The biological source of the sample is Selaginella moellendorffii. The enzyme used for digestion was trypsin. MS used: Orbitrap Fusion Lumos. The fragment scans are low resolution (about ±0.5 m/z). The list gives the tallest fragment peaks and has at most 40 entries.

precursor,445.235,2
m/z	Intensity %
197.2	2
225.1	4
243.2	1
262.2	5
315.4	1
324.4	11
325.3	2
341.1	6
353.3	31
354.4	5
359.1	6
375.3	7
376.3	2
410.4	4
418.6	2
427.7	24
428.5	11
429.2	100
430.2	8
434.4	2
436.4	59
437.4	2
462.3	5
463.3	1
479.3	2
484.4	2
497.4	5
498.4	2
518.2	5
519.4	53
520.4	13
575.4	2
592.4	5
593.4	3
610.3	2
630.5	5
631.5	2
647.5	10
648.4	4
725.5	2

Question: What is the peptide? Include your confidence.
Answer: ELQGSIDK
Assignment confidence: 0.99

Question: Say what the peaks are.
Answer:
262.2 y2+
375.3 y3+
462.3 y4+
519.4 y5+
647.5 y6+
324.4 y6++
630.5 y6-NH3+
225.1 b2-H2O+
353.3 b3-H2O+
410.4 b4-H2O+
497.4 b5-H2O+
725.5 b7-H2O+
436.4 precursor-H2O++
376.3 y3+ 13C
463.3 y4+ 13C
520.4 y5+ 13C
631.5 y6-NH3+ 13C
648.4 y6+ 13C

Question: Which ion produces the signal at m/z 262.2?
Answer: m/z 262.2 represents y2+, namely the last 2 residues (DK), charge 1+.